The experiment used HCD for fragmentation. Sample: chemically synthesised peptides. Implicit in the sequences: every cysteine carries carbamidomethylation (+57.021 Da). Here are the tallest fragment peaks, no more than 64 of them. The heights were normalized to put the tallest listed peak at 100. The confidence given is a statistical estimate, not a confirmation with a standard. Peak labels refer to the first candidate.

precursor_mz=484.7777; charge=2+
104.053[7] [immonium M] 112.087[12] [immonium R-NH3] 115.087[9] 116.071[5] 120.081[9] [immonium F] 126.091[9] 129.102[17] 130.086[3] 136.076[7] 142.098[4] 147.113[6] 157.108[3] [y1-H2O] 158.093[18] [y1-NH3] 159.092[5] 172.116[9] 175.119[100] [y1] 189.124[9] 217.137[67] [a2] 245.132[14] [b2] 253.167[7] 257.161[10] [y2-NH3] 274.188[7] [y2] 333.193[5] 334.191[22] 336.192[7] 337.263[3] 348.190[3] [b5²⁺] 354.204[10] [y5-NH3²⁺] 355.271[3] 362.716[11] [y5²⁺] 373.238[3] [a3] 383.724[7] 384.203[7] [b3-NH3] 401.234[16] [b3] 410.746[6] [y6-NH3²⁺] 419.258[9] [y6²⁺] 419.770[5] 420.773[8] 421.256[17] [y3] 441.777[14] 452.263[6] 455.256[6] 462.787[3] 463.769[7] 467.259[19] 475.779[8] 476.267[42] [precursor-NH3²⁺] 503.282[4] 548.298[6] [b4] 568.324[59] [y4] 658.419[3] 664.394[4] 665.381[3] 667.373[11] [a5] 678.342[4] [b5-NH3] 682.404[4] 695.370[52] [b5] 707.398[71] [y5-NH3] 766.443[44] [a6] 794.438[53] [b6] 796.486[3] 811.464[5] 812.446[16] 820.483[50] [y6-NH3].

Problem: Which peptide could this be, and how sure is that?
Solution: MLRFFVR
Est. probability: 0.99
Other candidates: none close

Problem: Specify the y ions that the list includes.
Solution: y1, y2, y3, y4, y5 and y6.

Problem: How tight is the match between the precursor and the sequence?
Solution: The deviation from the calculated m/z of 484.7786 is -1.8 ppm.